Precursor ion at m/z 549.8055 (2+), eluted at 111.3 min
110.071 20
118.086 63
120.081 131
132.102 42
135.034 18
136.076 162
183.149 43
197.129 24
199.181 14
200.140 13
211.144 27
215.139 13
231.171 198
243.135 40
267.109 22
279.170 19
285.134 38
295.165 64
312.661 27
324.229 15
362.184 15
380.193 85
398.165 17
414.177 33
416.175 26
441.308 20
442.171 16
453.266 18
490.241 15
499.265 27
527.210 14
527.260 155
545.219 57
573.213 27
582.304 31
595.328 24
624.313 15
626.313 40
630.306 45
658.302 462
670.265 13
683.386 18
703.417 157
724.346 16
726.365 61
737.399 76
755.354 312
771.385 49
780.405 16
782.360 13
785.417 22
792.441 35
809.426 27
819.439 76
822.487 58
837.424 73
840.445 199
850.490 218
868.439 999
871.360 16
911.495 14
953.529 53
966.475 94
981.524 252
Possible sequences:
1) IEHFMPLLV: firm, 99%
Modifications: none
Molecular formula: C53H83N11O12S
Precursor error: +1.9 ppm
Matched intensity: 67%
Cleavages seen: 7 of 8
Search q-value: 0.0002
Protein: AP-1 complex subunit mu-2 (AP1M2, Q9Y6Q5)
Location: 30-38
Taxon: Homo sapiens
Order not shown by the fragments: I1-E2
Fragment ions: 110.071 -> immonium H; 118.086 -> y1; 120.081 -> immonium F; 183.149 -> int(PL-CO); 211.144 -> int(PL); 215.139 -> a2; 231.171 -> y2; 243.135 -> b2; 267.109 -> int(EH); 285.134 -> int(HF); 324.229 -> int(PLL); 362.184 -> b3-H2O; 380.193 -> b3; 414.177 -> int(EHF); 416.175 -> int(HFM); 441.308 -> y4; 499.265 -> a4; 527.260 -> b4; 545.219 -> int(EHFM); 630.306 -> a5; 658.302 -> b5; 755.354 -> b6; 840.445 -> a7; 868.439 -> b7; 953.529 -> a8; 981.524 -> b8

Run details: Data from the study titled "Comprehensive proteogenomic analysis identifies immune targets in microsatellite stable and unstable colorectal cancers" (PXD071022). The specimen is from Homo sapiens. Conditions of this sample: material: primary tumor tissue (large intestine); clinical group: mucinous adenocarcinoma; extract: HLA class I peptides (W6/32 immunoprecipitation). Note that the peptides were measured with no protease digestion. Tandem mass spectra were obtained on Orbitrap Ascend.